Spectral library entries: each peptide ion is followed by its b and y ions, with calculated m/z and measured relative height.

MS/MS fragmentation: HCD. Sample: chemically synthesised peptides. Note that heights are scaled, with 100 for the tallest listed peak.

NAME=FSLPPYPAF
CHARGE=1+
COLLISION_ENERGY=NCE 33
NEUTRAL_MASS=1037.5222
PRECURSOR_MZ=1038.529
|mass|rel_int|ion|
|:-:|:-:|:-:|
|235.1077|1.0|b2|
|237.1234|2.0|y2|
|334.1761|22.0|y3|
|445.2445|2.0|b4|
|497.2395|5.0|y4|
|542.2973|2.0|b5|
|594.2922|6.0|y5|
|691.3450|100.0|y6|
|705.3607|4.0|b6|
|804.4291|1.0|y7|
$$$$

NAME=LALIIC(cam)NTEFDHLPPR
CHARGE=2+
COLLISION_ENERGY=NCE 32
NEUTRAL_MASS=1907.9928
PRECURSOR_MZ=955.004
|mass|rel_int|ion|
|:-:|:-:|:-:|
|175.1190|17.0|y1|
|185.1284|42.0|b2|
|272.1717|9.0|y2|
|298.2125|88.0|b3|
|369.2245|100.0|y3|
|411.2966|28.0|b4|
|482.3085|10.0|y4|
|619.3674|35.0|y5|
|693.3170|7.0|y11^2|
|734.3944|7.0|y6|
|749.8590|6.0|y12^2|
|806.4011|3.0|y13^2|
|862.9431|3.0|y14^2|
|881.4628|12.0|y7|
|1010.5054|10.0|y8|
|1111.5531|16.0|y9|
|1225.5961|20.0|y10|
|1290.6399|3.0|b11|
|1385.6267|52.0|y11|
|1427.6987|10.0|b12|
|1498.7107|33.0|y12|
|1540.7828|8.0|b13|
|1611.7948|5.0|y13|
$$$$

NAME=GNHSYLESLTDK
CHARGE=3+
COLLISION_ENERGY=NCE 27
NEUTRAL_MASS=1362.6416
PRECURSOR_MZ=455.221
|mass|rel_int|ion|
|:-:|:-:|:-:|
|147.1128|13.0|y1|
|238.6394|4.0|y4^2|
|262.1397|22.0|y2|
|280.1166|2.0|b5^2|
|282.1554|5.0|y5^2|
|309.1306|5.0|b3|
|336.6586|4.0|b6^2|
|363.1874|65.0|y3|
|396.1626|11.0|b4|
|401.1799|2.0|b7^2|
|403.2187|2.0|y7^2|
|444.6960|2.0|b8^2|
|476.2715|25.0|y4|
|501.2380|1.0|b9^2|
|559.2260|30.0|b5|
|563.3035|100.0|y5|
|672.3100|29.0|b6|
|692.3461|62.0|y6|
|801.3526|8.0|b7|
|805.4302|5.0|y7|
|888.3846|5.0|b8|
$$$$

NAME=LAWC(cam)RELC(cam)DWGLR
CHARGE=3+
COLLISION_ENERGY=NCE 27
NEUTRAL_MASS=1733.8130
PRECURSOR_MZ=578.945
|mass|rel_int|ion|
|:-:|:-:|:-:|
|175.1190|4.0|y1|
|185.1284|17.0|b2|
|345.2245|7.0|y3|
|371.2078|2.0|b3|
|403.6843|2.0|y6^2|
|408.6947|2.0|b6^2|
|531.3038|14.0|y4|
|602.7982|6.0|y9^2|
|646.3307|10.0|y5|
|682.8135|28.0|y10^2|
|775.8532|100.0|y11^2|
|806.3614|7.0|y6|
|811.3718|49.0|y12^2|
|816.3821|4.0|b6|
|919.4454|3.0|y7|
|929.4662|3.0|b7|
$$$$

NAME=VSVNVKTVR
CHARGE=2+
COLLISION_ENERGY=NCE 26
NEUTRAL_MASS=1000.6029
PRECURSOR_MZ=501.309
|mass|rel_int|ion|
|:-:|:-:|:-:|
|175.1190|6.2|y1|
|187.1077|12.5|b2|
|358.7243|18.8|y6^2|
|375.2350|12.5|y3|
|400.2191|12.5|b4|
|408.2585|56.2|y7^2|
|451.7745|100.0|y8^2|
|499.2875|6.2|b5|
|503.3300|37.5|y4|
|602.3984|18.8|y5|
|716.4413|43.8|y6|
|815.5098|25.0|y7|
|902.5418|12.5|y8|
$$$$

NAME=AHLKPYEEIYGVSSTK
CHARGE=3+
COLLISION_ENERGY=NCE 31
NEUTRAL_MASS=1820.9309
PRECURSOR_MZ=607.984
|mass|rel_int|ion|
|:-:|:-:|:-:|
|147.1128|9.0|y1|
|209.1033|53.0|b2|
|248.1605|10.0|y2|
|322.1874|26.0|b3|
|335.1925|13.0|y3|
|355.7029|3.0|b6^2|
|371.1925|9.0|y7^2|
|420.2242|8.0|b7^2|
|422.2245|27.0|y4|
|427.7346|1.0|y8^2|
|450.2823|6.0|b4|
|484.7455|41.0|b8^2|
|521.2930|11.0|y5|
|541.2875|13.0|b9^2|
|578.3144|81.0|y6|
|622.8192|2.0|b10^2|
|651.3299|4.0|b11^2|
|686.8352|10.0|y12^2|
|700.8641|1.0|b12^2|
|710.3984|3.0|b6|
|741.3777|100.0|y7|
|750.8827|7.0|y13^2|
|807.4247|3.0|y14^2|
|839.4410|7.0|b7|
|854.4618|20.0|y8|
|968.4836|34.0|b8|
|983.5044|11.0|y9|
|1081.5676|11.0|b9|
|1112.5470|5.0|y10|
|1275.6104|2.0|y11|
|1372.6631|9.0|y12|
$$$$

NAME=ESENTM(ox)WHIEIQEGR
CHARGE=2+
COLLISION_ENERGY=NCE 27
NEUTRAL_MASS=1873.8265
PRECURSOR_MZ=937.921
|mass|rel_int|ion|
|:-:|:-:|:-:|
|175.1190|5.0|y1|
|232.1404|38.0|y2|
|361.1830|15.0|y3|
|489.2416|57.0|y4|
|561.2151|7.0|b5|
|602.3256|45.0|y5|
|657.8166|18.0|y10^2|
|708.3405|17.0|y11^2|
|731.3682|88.0|y6|
|765.3619|33.0|y12^2|
|829.8832|28.0|y13^2|
|844.4523|74.0|y7|
|873.3992|25.0|y14^2|
|981.5112|100.0|y8|
|1031.3887|24.0|b8|
|1144.4728|30.0|b9|
|1167.5906|72.0|y9|
|1273.5154|16.0|b10|
|1314.6260|16.0|y10|
|1386.5995|8.0|b11|
|1643.7006|7.0|b13|
$$$$

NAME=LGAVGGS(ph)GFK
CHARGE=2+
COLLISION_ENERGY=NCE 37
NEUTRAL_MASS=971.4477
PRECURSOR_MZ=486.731
|mass|rel_int|ion|
|:-:|:-:|:-:|
|147.1128|32.0|y1|
|171.1128|100.0|b2|
|242.1499|50.0|b3|
|294.1812|10.0|y2|
|341.2183|7.0|b4|
|351.2027|14.0|y3|
|632.2440|15.0|y6|
|731.3124|5.0|y7|
|859.3710|7.0|y9|
$$$$

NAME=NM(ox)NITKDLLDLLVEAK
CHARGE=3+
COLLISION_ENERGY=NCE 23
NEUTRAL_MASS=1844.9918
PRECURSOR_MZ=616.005
|mass|rel_int|ion|
|:-:|:-:|:-:|
|218.1499|10.0|y2|
|262.0856|43.0|b2|
|347.1925|15.0|y3|
|446.2609|34.0|y4|
|473.7368|26.0|b8^2|
|530.2788|36.0|b9^2|
|559.3450|44.0|y5|
|587.7922|31.0|b10^2|
|644.3343|25.0|b11^2|
|672.4291|24.0|y6|
|700.8763|15.0|b12^2|
|750.4105|13.0|b13^2|
|787.4560|100.0|y7|
|792.9640|59.0|y14^2|
|900.5400|27.0|y8|
|1059.5503|11.0|b9|
$$$$

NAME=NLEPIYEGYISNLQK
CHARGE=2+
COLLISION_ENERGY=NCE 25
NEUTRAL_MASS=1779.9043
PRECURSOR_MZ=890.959
|mass|rel_int|ion|
|:-:|:-:|:-:|
|147.1128|3.0|y1|
|228.1343|54.0|b2|
|275.1714|3.0|y2|
|357.1768|43.0|b3|
|388.2554|2.0|y3|
|454.2296|3.0|b4|
|502.2984|3.0|y4|
|567.3137|3.0|b5|
|589.3304|12.0|y5|
|607.8062|3.0|y10^2|
|702.4145|7.0|y6|
|712.8746|75.0|y12^2|
|730.3770|3.0|b6|
|777.3959|8.0|y13^2|
|859.4196|3.0|b7|
|865.4778|4.0|y7|
|922.4993|23.0|y8|
|1051.5419|17.0|y9|
|1079.5044|1.0|b9|
|1214.6052|28.0|y10|
|1327.6892|4.0|y11|
|1424.7421|100.0|y12|
|1553.7845|9.0|y13|
$$$$

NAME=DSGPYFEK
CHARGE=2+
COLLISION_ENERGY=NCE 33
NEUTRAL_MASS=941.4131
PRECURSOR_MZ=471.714
|mass|rel_int|ion|
|:-:|:-:|:-:|
|147.1128|60.0|y1|
|203.0663|31.0|b2|
|260.0877|2.0|b3|
|276.1554|37.0|y2|
|342.1736|81.0|y5^2|
|357.1405|2.0|b4|
|370.6843|13.0|y6^2|
|414.2003|2.0|y7^2|
|423.2238|88.0|y3|
|586.2871|76.0|y4|
|683.3399|75.0|y5|
|740.3614|100.0|y6|
|827.3934|9.0|y7|
$$$$